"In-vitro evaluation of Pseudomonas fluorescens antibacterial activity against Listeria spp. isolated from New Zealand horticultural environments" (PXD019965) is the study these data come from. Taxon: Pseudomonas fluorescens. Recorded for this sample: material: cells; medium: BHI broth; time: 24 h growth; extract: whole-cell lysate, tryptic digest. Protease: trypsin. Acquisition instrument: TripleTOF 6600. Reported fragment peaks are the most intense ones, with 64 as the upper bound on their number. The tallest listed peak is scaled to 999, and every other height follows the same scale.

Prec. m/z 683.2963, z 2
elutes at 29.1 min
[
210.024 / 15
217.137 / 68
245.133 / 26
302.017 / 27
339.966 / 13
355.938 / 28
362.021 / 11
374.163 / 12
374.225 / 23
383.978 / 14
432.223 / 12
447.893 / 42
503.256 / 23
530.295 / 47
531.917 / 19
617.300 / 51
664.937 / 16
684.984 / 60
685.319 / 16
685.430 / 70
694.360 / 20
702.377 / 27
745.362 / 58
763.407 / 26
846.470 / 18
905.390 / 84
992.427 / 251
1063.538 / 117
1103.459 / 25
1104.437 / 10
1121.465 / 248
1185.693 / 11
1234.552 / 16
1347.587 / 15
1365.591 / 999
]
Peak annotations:
  432.223 y3 +QER
  503.256 y4 +A
  617.300 y5 +N
  745.362 y6 +Q
  905.390 y7 +C[+57.0215]
  992.427 y8 +S
  1121.465 y9 +E
  1234.552 y10 +L
  245.133 b2 +ML
  1103.459 y9-H2O
  1104.437 y9-NH3
  217.137 a2
  1365.591 parent
Putative peptide: MLESC[+57.0215]QNAQER
Reliability: 0.99
Next best: none found
Molecular formula: C52H88N18O21S2
Theoretical neutral mass: 1364.5813 Da
Cleavages seen: 8 of 10
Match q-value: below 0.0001
Measured neutral mass: 1364.578 Da
Order taken from the database: Q9-R11